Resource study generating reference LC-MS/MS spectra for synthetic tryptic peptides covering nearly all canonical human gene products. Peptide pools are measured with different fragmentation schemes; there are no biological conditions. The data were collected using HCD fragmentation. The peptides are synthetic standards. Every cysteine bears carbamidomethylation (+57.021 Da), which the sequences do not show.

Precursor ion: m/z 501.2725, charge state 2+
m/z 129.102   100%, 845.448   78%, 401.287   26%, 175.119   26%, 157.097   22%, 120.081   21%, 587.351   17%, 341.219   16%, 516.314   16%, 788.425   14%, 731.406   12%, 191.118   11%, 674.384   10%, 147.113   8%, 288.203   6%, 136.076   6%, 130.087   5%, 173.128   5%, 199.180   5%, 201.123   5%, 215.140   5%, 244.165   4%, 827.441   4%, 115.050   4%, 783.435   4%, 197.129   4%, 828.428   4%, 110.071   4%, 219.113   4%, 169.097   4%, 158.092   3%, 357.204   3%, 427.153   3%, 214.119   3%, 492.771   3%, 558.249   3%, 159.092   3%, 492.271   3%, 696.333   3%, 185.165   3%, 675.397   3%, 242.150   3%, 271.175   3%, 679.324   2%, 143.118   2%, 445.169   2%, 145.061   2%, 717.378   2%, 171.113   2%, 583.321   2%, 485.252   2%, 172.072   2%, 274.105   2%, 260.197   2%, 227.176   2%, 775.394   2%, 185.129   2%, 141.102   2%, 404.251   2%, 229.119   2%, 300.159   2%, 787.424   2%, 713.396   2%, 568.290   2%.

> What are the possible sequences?
GVGGGSADLIR
Confidence: 99%

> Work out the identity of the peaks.
y1+ (175.119), y2+ (288.203), y3+ (401.287), y4+ (516.314), y5+ (587.351), y6+ (674.384), y7+ (731.406), y8+ (788.425), y9+ (845.448), b2+ (157.097), b3+ (214.119), y1-NH3+ (158.092), y2-NH3+ (271.175), y7-H2O+ (713.396), y7-H2O++ (357.204), y9-NH3+ (828.428), b9-H2O+ (696.333), a2+ (129.102), p-H2O++ (492.271), internal GG (115.050), internal GS (145.061), internal GGG (172.072), internal LI-CO (199.180), internal DL-CO (201.123), internal LI (227.176), internal DL (229.119), internal SAD (274.105), p-H2O++ isotope (492.771)

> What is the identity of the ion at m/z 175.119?
m/z 175.119: y1+, the last residue (R), charge 1+.

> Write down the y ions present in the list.
y1, y2, y3, y4, y5, y6, y7, y8 and y9.

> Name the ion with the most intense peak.
Ion: a2+. m/z: 129.102. Corresponds to the first 2 residues (GV), charge 1+, minus CO.

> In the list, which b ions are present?
b2 and b3.